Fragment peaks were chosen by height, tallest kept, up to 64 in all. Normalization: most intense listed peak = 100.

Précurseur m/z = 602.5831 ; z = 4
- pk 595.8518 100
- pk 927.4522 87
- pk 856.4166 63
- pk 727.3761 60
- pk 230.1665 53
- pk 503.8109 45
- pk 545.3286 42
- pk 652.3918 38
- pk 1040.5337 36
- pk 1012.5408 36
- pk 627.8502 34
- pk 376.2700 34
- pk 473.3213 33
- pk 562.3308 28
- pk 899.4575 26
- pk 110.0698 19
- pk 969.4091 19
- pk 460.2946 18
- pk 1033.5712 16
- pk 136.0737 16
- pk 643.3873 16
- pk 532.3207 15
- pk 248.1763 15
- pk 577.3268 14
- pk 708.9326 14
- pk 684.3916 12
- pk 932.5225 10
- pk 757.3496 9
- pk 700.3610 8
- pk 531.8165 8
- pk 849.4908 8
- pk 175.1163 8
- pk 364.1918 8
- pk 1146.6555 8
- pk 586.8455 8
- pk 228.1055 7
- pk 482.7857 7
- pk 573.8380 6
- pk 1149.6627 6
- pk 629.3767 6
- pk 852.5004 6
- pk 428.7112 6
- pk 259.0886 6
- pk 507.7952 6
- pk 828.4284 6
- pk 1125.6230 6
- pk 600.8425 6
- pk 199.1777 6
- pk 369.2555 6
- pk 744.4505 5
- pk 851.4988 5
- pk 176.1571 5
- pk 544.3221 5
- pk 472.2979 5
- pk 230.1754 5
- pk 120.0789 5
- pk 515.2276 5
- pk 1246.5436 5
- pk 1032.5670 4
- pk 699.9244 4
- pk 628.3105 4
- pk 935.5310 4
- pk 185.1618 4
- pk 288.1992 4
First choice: VIRGWDEALLTM[Oxidation]SK[TMT6plex]GEK[TMT6plex]
P(correct): 99%
Mods: oxidation on M12, a TMT 6/10/11-plex tag on K14 and a TMT 6/10/11-plex tag on K17
Formula: C101[13C]8H181N25[15N]2O31S
Theoretical neutral mass: 2406.3347 Da
Error: -13.0 ppm
Share of listed intensity explained: 69%
Bonds covered: 11 of 16
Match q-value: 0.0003
Species: Mus musculus
Observed mass: 2406.303 Da
Order not shown by the fragments: V1-R3, G4-D6, G15-E16
Interpreted peaks: 185.1618 = a2; 230.1665 = intact tag; 364.1918 = b6++; 369.2555 = b3; 376.2700 = y1; 428.7112 = b7++; 460.2946 = y4++; 503.8109 = y5++; 515.2276 = internal RGWD; 544.3221 = y3-H2O; 545.3286 = y6-CH4SO++; 562.3308 = y3; 577.3268 = y6++; 595.8518 = y7-CH4SO++; 627.8502 = y7++; 652.3918 = y8-CH4SO++; 684.3916 = y8++; 727.3761 = b6; 828.4284 = a7; 856.4166 = b7; 899.4575 = a8; 927.4522 = b8; 1012.5408 = a9; 1040.5337 = b9

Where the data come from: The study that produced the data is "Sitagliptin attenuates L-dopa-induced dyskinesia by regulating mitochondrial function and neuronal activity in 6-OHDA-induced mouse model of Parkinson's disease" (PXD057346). The biological material was derived from Mus musculus. Experimental condition: run type: fraction series; material: striatum; mixed conditions: vehicle + L-dopa and sitagliptin + L-dopa; fraction: fraction 07. Digestion enzyme: trypsin. Which instrument and fragmentation? Orbitrap Exploris 240 and HCD.